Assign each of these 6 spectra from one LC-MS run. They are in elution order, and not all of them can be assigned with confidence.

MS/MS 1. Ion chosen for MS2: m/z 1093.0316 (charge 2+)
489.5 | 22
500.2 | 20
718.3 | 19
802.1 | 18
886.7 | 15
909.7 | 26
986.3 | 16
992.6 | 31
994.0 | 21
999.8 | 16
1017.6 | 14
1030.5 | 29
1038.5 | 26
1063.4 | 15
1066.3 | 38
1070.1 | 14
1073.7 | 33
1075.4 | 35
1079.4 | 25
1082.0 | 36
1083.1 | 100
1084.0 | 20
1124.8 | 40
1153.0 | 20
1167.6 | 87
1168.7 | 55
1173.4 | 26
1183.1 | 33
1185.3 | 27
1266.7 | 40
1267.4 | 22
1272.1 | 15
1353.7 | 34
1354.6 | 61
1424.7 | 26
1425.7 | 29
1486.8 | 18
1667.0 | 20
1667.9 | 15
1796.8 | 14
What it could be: no confident match

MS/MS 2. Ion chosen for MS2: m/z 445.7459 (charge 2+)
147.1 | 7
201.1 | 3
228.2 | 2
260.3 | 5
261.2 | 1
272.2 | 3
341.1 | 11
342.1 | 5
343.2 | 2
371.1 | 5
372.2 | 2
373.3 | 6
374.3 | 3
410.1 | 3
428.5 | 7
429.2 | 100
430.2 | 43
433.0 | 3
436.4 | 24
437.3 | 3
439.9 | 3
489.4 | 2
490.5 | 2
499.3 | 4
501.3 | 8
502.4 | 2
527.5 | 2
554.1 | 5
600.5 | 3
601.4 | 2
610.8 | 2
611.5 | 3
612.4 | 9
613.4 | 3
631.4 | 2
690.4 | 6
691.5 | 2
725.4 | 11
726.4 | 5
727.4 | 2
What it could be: no peptide assigned

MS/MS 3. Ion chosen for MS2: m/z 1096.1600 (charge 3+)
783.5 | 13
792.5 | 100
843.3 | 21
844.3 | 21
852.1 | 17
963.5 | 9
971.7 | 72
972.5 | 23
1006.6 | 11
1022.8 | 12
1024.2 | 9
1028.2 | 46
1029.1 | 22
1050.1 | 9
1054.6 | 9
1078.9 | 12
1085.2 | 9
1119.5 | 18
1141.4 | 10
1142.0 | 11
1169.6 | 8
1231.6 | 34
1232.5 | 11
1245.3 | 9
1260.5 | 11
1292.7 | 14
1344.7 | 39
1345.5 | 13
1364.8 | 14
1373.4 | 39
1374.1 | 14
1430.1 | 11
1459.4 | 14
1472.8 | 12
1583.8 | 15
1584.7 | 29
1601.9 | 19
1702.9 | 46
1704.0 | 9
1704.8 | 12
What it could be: none found

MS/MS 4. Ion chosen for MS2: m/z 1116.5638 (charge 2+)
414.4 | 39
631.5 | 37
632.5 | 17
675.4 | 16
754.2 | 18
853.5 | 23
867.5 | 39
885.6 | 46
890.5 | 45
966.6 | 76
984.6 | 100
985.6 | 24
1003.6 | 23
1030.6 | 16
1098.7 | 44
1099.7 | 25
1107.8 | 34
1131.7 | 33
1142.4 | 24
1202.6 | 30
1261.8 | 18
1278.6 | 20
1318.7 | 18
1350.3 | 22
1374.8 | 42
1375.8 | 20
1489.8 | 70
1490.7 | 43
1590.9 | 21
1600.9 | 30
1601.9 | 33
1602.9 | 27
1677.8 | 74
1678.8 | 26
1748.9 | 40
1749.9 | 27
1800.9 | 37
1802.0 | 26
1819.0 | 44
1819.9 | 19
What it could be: unidentified

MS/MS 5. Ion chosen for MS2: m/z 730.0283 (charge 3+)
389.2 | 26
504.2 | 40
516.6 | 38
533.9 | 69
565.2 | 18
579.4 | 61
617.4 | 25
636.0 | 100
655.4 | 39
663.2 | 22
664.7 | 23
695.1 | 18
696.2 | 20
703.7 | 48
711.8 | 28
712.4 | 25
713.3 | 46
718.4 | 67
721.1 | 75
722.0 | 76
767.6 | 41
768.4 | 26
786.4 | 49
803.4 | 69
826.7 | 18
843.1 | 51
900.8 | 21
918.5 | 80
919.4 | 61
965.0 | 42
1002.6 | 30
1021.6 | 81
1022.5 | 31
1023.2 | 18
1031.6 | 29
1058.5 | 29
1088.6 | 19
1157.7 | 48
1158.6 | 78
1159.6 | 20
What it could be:
  ASPDVIITSNDGKSADDLQNK	20%
  AILEDIQNC[Carbamidomethyl]VLDGELDEIK with an M+1 precursor	15%
Different peptides fit this precursor.
Ions assigned for the leading candidate: y(3)+ 389.2, b(6)-H2O+ 565.2, y(5)+ 617.4, y(13)++ or b(7)+ 696.2, b(16)++ 786.4, y(7)+ 803.4, b(18)++ or y(17)-H2O++ 900.8, b(20)++ 1021.6

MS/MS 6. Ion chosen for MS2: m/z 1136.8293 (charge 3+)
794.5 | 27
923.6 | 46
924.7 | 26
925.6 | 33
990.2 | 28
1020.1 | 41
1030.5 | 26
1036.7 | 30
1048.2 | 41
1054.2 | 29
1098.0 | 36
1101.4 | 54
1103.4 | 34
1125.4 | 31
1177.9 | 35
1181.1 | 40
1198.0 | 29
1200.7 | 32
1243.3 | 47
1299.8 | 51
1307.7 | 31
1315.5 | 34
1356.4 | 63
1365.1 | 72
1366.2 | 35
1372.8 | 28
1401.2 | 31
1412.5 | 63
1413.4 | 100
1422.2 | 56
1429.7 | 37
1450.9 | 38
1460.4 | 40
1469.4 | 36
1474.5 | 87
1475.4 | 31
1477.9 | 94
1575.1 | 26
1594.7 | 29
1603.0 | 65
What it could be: no peptide assigned

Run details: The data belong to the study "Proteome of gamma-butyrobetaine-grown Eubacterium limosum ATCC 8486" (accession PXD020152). Sample organism: Eubacterium limosum. Proteome of Eubacterium limosum grown on gamma-butyrobetaine to identify enzymes for its demethylation. Four biological replicate cultures were analyzed; comparison to lactate-grown cells comes from earlier datasets. Recorded for this sample: strain: ATCC 8486; genome: CP019962.1; material: cells; treatment: gamma-butyrobetaine as growth substrate; dose: 50 mM; medium: defined anaerobic low salt medium. Digestion was done with trypsin. MS used: Orbitrap Fusion. Fragment tolerance: 0.5 m/z.